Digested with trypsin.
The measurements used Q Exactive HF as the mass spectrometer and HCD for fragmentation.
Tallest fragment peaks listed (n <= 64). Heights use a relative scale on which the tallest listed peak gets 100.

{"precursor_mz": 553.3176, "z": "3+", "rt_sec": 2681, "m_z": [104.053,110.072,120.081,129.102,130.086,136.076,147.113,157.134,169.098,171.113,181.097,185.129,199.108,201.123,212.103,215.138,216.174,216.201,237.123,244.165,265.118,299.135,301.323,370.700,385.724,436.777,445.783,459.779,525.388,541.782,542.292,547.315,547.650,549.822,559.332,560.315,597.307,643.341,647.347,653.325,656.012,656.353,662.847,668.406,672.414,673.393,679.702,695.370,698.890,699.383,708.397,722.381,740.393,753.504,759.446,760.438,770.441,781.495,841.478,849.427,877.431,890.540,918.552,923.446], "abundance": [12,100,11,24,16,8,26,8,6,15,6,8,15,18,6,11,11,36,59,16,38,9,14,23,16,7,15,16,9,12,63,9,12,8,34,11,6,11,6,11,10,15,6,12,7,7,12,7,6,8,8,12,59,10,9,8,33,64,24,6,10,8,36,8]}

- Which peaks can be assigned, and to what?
  m/z 110.07: imm(H)
m/z 129.10: y1-H2O
m/z 130.09: y1-NH3
m/z 147.11: y1
m/z 171.11: int. LG
m/z 181.10: int. PT-H2O
m/z 199.11: int. PT
m/z 212.10: int. PN
m/z 215.14: a2
m/z 244.17: y2
m/z 299.14: int. PNS
m/z 370.70: y7^2+
m/z 459.78: b8^2+
m/z 542.29: y5
m/z 547.32: precursor-H2O^3+
m/z 547.65: precursor-H2O^3+ isotope
m/z 549.82: b10-H2O^2+
m/z 643.34: y6
m/z 668.41: b6
m/z 698.89: b13-H2O^2+
m/z 699.38: b13-NH3^2+
m/z 722.38: y7-H2O
m/z 740.39: y7
m/z 781.50: b7
m/z 918.55: b8

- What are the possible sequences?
  ELGRVILHPTPNSPK, firm, 99%

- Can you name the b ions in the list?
  b6, b7 and b8.

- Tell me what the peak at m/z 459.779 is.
  The ion at m/z 459.779 is b8^2+, corresponding to the first 8 residues (ELGRVILH), charge 2+.

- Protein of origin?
  Calcium-dependent secretion activator 1 (Cadps, Q80TJ1), residues 474 to 488.

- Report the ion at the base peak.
  Identity of m/z 110.072: imm(H) - the immonium ion of histidine.